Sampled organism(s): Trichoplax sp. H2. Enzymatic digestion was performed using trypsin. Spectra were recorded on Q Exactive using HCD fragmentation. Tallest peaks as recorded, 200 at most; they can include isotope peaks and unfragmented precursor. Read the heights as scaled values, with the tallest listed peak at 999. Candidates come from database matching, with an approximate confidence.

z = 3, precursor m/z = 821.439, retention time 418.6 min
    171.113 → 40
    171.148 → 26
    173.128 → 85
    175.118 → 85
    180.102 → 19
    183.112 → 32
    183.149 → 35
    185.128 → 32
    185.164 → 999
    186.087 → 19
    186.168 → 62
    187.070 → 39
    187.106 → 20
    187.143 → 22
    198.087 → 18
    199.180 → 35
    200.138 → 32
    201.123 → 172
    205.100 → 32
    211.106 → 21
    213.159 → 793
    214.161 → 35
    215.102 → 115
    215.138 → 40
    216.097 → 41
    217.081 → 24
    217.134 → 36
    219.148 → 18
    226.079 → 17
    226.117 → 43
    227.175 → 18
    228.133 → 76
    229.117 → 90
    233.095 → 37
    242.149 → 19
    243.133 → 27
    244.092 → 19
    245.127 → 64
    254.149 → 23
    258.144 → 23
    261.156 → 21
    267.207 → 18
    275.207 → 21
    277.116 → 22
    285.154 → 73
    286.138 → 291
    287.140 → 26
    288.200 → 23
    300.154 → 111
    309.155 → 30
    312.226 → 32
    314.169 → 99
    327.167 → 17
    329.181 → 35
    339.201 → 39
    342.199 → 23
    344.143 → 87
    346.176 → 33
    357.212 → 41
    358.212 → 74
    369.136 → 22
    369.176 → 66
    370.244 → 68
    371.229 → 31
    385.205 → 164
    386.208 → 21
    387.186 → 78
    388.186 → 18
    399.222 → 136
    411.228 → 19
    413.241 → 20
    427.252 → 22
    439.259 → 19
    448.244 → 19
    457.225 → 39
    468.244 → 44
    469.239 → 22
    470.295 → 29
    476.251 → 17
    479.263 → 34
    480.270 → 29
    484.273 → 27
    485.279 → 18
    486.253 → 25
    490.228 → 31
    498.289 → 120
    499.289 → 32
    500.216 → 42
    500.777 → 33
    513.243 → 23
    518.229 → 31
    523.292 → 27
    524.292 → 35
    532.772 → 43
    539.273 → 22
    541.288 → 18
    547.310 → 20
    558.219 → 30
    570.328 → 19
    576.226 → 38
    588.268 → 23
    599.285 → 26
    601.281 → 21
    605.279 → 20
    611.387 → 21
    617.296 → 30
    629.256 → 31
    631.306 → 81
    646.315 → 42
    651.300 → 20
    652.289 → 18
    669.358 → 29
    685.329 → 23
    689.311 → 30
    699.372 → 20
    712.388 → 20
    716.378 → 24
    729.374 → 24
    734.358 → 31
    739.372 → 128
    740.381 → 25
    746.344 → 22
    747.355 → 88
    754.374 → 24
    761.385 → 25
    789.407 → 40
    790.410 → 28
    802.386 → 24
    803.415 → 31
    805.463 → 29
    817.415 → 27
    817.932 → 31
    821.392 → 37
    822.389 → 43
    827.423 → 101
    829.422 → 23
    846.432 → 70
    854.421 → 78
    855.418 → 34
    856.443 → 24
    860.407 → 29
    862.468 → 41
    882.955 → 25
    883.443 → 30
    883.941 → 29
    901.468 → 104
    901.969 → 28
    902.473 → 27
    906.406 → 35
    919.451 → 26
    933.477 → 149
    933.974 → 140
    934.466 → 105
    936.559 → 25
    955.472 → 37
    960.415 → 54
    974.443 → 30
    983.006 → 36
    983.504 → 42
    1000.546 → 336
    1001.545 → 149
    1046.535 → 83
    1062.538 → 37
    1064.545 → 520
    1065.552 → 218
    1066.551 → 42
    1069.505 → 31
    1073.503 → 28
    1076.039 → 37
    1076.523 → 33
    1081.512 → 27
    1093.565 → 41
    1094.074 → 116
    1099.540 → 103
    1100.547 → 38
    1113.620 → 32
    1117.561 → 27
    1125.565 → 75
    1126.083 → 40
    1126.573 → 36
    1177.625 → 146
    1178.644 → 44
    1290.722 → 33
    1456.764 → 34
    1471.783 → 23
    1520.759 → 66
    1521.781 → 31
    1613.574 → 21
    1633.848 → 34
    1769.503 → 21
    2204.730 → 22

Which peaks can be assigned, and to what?
  275.207 y2
  479.263 y4
  739.372 y6
  854.421 y7
  1064.545 y9
  532.772 y9++
  1177.625 y10
  1290.722 y11
  1520.759 y13
  1633.848 y14
  817.415 y14++
  882.955 y15++
  933.477 y16++
  983.006 y17++
  1076.039 y19++
  1125.565 y20++
  213.159 b2
  312.226 b3
  427.252 b4
  498.289 b5
  790.410 y7-CH4SO
  1000.546 y9-CH4SO
  1046.535 y9-H2O
  500.777 y9-CH4SO++
  1456.764 y13-CH4SO
  901.468 y16-CH4SO++
  1093.565 y20-CH4SO++
  185.164 a2
  470.295 a5
  173.128 int VT-CO
  183.112 int VT-H2O
  187.070 int DA
  187.106 int VD-CO
  199.180 int LL-CO
  201.123 int VT
  205.100 int TM-CO
  215.102 int VD
  227.175 int LL
  229.117 int LD
  233.095 int TM
  286.138 int VDA
  314.169 int VVD
  342.199 int DLL
  344.143 int LDD
  346.176 int TML
  385.205 int VVDA
  387.186 int DAVT
  457.225 int LDDL
  186.168 a2 13C
  214.161 b2 13C
  287.140 int VDA 13C
  386.208 int VVDA 13C
  388.186 int DAVT 13C
  499.289 b5 13C
  740.381 y6 13C
  855.418 y7 13C
  901.969 y16-CH4SO++ 13C
  902.473 y16-CH4SO++ 13C2
  933.974 y16++ 13C
  983.504 y17++ 13C
  1001.545 y9-CH4SO 13C
  1065.552 y9 13C
  1066.551 y9 13C2

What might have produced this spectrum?
1. IVVDAVTMLDDLLPLDM[Oxidation]IGM[Oxidation]KK | 99%
Likely interfering peptide: GIGGIFFDDLDTLGSQGTFEFVK (3+, m/z 821.74): b2 171.113, b3 228.133, b4 285.154, y5 669.358, y7 827.423, y10 1099.540